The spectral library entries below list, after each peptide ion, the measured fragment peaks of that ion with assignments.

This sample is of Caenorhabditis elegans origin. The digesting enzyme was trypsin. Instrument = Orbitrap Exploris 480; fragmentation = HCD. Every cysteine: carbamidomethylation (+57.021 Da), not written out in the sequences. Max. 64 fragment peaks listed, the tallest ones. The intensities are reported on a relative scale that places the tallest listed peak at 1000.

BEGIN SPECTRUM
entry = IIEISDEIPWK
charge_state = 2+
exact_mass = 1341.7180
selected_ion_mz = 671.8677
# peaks
Ion at 1172.662, int. 96
Ion at 1171.640, int. 138
Ion at 1129.560, int. 90
Ion at 1116.549, int. 505 = y9
Ion at 1004.552, int. 87
Ion at 987.509, int. 186 = y8
Ion at 874.428, int. 337 = y7
Ion at 856.505, int. 173
Ion at 837.432, int. 86
Ion at 787.474, int. 127
Ion at 737.490, int. 96
Ion at 674.393, int. 135
Ion at 592.323, int. 230
Ion at 551.309, int. 84
Ion at 550.797, int. 86
Ion at 543.327, int. 93 = y4
Ion at 488.317, int. 91
Ion at 445.193, int. 92 = int(EISD)
Ion at 430.242, int. 958 = y3
Ion at 356.214, int. 220 = b3
Ion at 284.137, int. 126 = int(PW)
Ion at 243.134, int. 127 = int(IE)
Ion at 229.117, int. 91
Ion at 227.174, int. 459 = b2
Ion at 215.139, int. 83 = int(IE-CO)
Ion at 199.180, int. 1000 = a2
Ion at 181.095, int. 103
Ion at 175.119, int. 112
Ion at 171.112, int. 131
Ion at 170.058, int. 76
Ion at 147.112, int. 293 = y1
Ion at 143.117, int. 437
Ion at 130.086, int. 171 = y1-NH3
Ion at 129.102, int. 222 = y1-H2O
Ion at 120.080, int. 325
END SPECTRUM
Estimated confidence: confident

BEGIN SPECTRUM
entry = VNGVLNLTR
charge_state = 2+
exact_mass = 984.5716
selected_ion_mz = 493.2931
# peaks
Ion at 897.480, int. 44
Ion at 886.505, int. 356 = y8
Ion at 869.480, int. 96 = y8-NH3
Ion at 851.465, int. 109
Ion at 800.370, int. 196
Ion at 799.374, int. 38
Ion at 785.416, int. 126
Ion at 772.463, int. 796 = y7
Ion at 771.436, int. 40
Ion at 751.387, int. 59
Ion at 728.370, int. 68
Ion at 715.443, int. 141 = y6
Ion at 701.391, int. 59
Ion at 658.368, int. 37
Ion at 637.311, int. 80
Ion at 636.308, int. 38
Ion at 616.375, int. 1000 = y5
Ion at 615.297, int. 92
Ion at 599.354, int. 37 = y5-NH3
Ion at 598.366, int. 34 = y5-H2O
Ion at 522.283, int. 57
Ion at 521.283, int. 46
Ion at 514.262, int. 42
Ion at 503.290, int. 329 = y4
Ion at 484.781, int. 37 = p-NH3++
Ion at 484.291, int. 35
Ion at 389.249, int. 91 = y3
Ion at 353.178, int. 36 = b4-NH3
Ion at 325.185, int. 327
Ion at 324.202, int. 40
Ion at 310.174, int. 38
Ion at 307.176, int. 42
Ion at 276.166, int. 78 = y2
Ion at 271.139, int. 331 = b3
Ion at 254.111, int. 42 = b3-NH3
Ion at 253.127, int. 66 = b3-H2O
Ion at 246.155, int. 36
Ion at 236.101, int. 36
Ion at 234.144, int. 52
Ion at 230.128, int. 86
Ion at 228.132, int. 51 = int(LN)
Ion at 226.118, int. 43
Ion at 215.138, int. 47 = int(LT)
Ion at 214.117, int. 230 = b2
Ion at 201.123, int. 45
Ion at 201.087, int. 83
Ion at 197.091, int. 122 = b2-NH3
Ion at 187.143, int. 137 = int(LT-CO)
Ion at 186.123, int. 119 = a2
Ion at 185.128, int. 51
Ion at 175.118, int. 197 = y1
Ion at 173.091, int. 155
Ion at 172.071, int. 82 = int(NG)
Ion at 169.097, int. 125
Ion at 157.133, int. 191
Ion at 155.081, int. 46
Ion at 147.112, int. 87
Ion at 143.117, int. 54
Ion at 136.075, int. 210
Ion at 130.086, int. 59
Ion at 129.102, int. 160
Ion at 127.086, int. 39
Ion at 125.070, int. 38
Ion at 120.080, int. 130
END SPECTRUM
Estimated confidence: confident

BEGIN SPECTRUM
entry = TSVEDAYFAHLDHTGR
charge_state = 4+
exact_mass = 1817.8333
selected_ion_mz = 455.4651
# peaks
Ion at 1671.894, int. 256
Ion at 1053.498, int. 294
Ion at 835.415, int. 419 = y7
Ion at 766.349, int. 503 = y13++
Ion at 698.355, int. 503 = y6
Ion at 650.337, int. 333
Ion at 644.313, int. 301 = y11++
Ion at 608.791, int. 731 = y10++
Ion at 585.276, int. 251 = y5
Ion at 527.263, int. 680 = y9++
Ion at 470.242, int. 408 = y4
Ion at 453.728, int. 570 = y8++
Ion at 418.212, int. 619 = y7++
Ion at 373.302, int. 248
Ion at 294.181, int. 294
Ion at 268.298, int. 203
Ion at 234.122, int. 279
Ion at 229.118, int. 250 = int(VE)
Ion at 228.894, int. 207
Ion at 201.125, int. 302
Ion at 189.086, int. 531 = b2
Ion at 187.143, int. 261
Ion at 171.074, int. 198 = b2-H2O
Ion at 161.091, int. 590 = a2
Ion at 159.112, int. 902
Ion at 147.112, int. 257
Ion at 136.075, int. 1000 = immonium Y
Ion at 129.102, int. 385
Ion at 120.080, int. 711 = immonium F
END SPECTRUM
Estimated confidence: confident